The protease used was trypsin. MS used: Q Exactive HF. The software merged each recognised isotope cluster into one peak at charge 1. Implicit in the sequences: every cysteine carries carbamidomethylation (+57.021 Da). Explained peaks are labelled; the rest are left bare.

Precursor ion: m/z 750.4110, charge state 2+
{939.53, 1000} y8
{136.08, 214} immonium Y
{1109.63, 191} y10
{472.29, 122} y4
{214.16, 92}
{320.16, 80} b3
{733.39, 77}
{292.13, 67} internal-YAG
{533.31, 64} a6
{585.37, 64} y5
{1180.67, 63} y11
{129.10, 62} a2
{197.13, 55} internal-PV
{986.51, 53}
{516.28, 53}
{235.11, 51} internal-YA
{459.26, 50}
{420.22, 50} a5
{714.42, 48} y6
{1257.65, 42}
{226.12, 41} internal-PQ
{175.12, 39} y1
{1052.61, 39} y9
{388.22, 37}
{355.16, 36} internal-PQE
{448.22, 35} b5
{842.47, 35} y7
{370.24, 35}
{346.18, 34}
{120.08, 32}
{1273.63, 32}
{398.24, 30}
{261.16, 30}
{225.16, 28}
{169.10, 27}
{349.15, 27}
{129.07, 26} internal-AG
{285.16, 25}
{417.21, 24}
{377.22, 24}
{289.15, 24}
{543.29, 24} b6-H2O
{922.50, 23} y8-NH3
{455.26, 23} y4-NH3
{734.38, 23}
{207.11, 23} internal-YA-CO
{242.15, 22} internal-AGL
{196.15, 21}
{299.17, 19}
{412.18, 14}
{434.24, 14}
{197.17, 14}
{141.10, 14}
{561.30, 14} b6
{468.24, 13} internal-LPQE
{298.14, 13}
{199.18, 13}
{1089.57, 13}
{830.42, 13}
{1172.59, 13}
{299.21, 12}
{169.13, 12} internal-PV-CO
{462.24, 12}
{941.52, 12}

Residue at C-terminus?
Arginine [R].

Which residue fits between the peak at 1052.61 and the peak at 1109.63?
For a gap of 57.02, the match is glycine (G), with residue mass 57.02.

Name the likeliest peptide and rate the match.
GVYAGLPQELPVTR (0.99)

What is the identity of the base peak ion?
What appears at m/z 939.53 is y8, namely the last 8 residues (PQELPVTR), charge 1+.

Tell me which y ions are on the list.
y1, y4, y5, y6, y7, y8, y9, y10 and y11.

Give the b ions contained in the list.
b3, b5 and b6.

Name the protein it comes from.
Multifunctional tryptophan biosynthesis protein (VDGE_05739, A0A444S7R9), residues 138 to 151; number of other genes with the same peptide: 1.